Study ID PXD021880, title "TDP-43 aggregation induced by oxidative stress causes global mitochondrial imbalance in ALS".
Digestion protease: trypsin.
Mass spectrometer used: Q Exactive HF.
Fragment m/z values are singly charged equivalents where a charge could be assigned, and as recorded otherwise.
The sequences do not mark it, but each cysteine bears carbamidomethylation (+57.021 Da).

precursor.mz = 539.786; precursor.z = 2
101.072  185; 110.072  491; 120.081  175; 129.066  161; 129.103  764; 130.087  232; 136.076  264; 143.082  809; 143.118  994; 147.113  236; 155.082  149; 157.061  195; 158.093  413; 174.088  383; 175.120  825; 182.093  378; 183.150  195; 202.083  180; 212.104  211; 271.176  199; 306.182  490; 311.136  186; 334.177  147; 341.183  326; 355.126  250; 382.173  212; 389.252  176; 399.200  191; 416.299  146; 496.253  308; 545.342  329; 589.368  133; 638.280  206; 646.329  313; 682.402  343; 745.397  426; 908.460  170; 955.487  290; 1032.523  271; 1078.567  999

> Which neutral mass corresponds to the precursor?
1077.557 Da, from (m/z − 1.00728) × 2.

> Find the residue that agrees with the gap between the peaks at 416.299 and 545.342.
For a gap of 129.043, the match is glutamate (E), with residue mass 129.043.

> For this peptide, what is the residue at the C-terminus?
It is arginine (R).

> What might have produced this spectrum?
[Gln->pyro-Glu]-QGDIHELKR
Chance of being right: 99%
Other possibilities: nothing close

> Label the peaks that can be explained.
- p, 1078.567
- y1, 175.120
- H immonium, 110.072
- y1-NH3, 158.093
- y5, 682.402
- y4, 545.342
- Q immonium, 101.072
- y3, 416.299

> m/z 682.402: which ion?
Ion: y5. m/z: 682.402. Corresponds to the last 5 residues (HELKR), charge 1+.

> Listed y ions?
y1, y3, y4 and y5.